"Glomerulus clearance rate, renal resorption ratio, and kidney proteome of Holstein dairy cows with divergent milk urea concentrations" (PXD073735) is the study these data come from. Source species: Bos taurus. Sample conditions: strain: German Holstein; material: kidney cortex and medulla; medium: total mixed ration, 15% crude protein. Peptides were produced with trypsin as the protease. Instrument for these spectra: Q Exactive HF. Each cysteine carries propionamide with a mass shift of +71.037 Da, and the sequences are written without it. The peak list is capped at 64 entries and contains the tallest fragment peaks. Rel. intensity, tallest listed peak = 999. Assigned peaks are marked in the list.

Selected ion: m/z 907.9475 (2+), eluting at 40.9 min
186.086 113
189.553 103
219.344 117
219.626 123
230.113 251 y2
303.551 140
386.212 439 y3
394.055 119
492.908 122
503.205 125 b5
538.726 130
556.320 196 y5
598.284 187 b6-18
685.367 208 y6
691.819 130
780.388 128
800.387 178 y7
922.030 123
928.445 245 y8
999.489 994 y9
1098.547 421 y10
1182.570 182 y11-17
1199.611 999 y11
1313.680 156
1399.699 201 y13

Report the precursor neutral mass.
Evaluating 2 × (m/z − 1.00728) gives 1813.880 Da.

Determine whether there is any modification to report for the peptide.
No, there is none to report.

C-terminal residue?
N (asparagine).

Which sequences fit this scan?
GTEQSITVAQDEGIRPN [very strong]

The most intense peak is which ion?
The ion at m/z 1199.611 is y11, corresponding to the last 11 residues (TVAQDEGIRPN), charge 1+.

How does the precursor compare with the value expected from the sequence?
The calculated m/z equals 907.9476; accordingly, the error equals -0.1 ppm.